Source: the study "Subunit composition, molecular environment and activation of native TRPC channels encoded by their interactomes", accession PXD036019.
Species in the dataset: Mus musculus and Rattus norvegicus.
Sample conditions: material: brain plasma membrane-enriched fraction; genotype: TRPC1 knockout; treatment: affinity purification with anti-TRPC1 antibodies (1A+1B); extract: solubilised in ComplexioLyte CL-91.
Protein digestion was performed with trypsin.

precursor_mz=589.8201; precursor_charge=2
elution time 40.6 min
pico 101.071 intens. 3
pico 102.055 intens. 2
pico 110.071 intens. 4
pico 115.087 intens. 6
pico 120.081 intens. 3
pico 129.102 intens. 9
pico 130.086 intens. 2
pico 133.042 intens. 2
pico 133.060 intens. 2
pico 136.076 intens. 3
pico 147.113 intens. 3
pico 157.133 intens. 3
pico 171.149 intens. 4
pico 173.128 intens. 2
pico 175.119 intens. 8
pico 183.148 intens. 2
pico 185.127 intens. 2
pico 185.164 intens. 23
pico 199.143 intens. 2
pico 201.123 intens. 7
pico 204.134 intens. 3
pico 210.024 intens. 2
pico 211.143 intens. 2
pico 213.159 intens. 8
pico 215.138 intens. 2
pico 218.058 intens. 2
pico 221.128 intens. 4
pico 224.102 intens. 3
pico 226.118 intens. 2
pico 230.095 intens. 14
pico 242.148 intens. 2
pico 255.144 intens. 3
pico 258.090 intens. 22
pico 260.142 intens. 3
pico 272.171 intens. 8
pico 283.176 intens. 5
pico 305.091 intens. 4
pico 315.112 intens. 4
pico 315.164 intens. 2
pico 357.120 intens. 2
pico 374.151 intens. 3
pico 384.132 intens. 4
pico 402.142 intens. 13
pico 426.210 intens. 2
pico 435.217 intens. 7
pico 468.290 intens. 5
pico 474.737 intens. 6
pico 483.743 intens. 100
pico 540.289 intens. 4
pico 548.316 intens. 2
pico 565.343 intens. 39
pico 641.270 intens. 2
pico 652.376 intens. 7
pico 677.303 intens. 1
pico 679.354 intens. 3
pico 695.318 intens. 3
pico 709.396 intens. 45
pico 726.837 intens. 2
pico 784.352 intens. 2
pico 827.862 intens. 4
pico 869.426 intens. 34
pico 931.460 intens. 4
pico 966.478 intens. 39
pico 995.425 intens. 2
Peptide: VLPC[Carbamidomethyl]GSPPVPR (high)
PTMs: carbamidomethylation on C4
Explained intensity: 79%
Cleavages seen: 9 of 10
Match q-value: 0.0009
Taxon: Mus musculus
Peak labels:
483.743 → y_9^2
709.396 → y_7
565.343 → y_5
966.478 → y_9
869.426 → y_8
185.164 → a_2
258.090 → int PC[Carbamidomethyl]
230.095 → int PC[Carbamidomethyl]-CO
402.142 → int PC[Carbamidomethyl]GS
213.159 → b_2
175.119 → y_1
272.171 → y_2
435.217 → y_8^2
652.376 → y_6
474.737 → y_9-H2O^2
468.290 → y_4
283.176 → y_5^2
540.289 → y_10^2
315.112 → int PC[Carbamidomethyl]G
305.091 → int C[Carbamidomethyl]GS
255.144 → y_2-NH3
426.210 → y_8-H2O^2
183.148 → int LP-CO
133.042 → immonium C(cam)
211.143 → int LP
218.058 → int C[Carbamidomethyl]G
548.316 → y_5-NH3